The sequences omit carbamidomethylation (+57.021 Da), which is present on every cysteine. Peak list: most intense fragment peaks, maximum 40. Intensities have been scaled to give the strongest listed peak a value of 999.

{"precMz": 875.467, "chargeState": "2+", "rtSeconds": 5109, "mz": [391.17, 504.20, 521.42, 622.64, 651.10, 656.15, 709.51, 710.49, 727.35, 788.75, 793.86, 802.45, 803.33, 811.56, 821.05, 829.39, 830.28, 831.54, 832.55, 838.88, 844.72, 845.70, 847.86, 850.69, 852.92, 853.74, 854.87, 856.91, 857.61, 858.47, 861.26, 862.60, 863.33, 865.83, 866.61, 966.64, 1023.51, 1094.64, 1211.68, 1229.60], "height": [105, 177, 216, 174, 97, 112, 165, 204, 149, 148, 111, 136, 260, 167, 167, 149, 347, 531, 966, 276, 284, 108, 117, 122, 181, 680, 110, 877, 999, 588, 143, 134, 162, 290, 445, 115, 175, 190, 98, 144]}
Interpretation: NLEWIAGGTWTPSALK[+6.0201] (85%) / anything else (15%)
Theoretical neutral mass: 1748.9193 Da
Matched intensity: 21%
Backbone bonds with an ion: 5 of 15
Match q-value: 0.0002
From protein: Collagen alpha-2(VI) chain (Col6a2, Q02788)
Protein positions: 708-723
Organism: Mus musculus
Residues the ladder does not order: N1-I5, G8-W10, P12-K16
Fragment matches: {"521.42": "y(5)", "622.64": "y(6)", "656.15": "b(5)", "709.51": "b(6)-18", "710.49": "b(6)-17", "727.35": "b(6)", "866.61": "prec-18(2+)", "966.64": "y(9)", "1023.51": "y(10)", "1094.64": "y(11)", "1211.68": "b(11)-18", "1229.60": "b(11)"}

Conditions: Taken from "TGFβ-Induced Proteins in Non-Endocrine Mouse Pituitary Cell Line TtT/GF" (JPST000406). The sample material stems from Mus musculus. Sample details: strain: TtT/GF; material: cultured cells; silac mix: vehicle (light) and SB431542 TGFβ receptor I inhibitor (heavy); fraction: fraction 8. Protease for the digest: trypsin. Instrument used: LTQ Orbitrap. Fragments were measured at unit resolution, so match them within 0.5 m/z.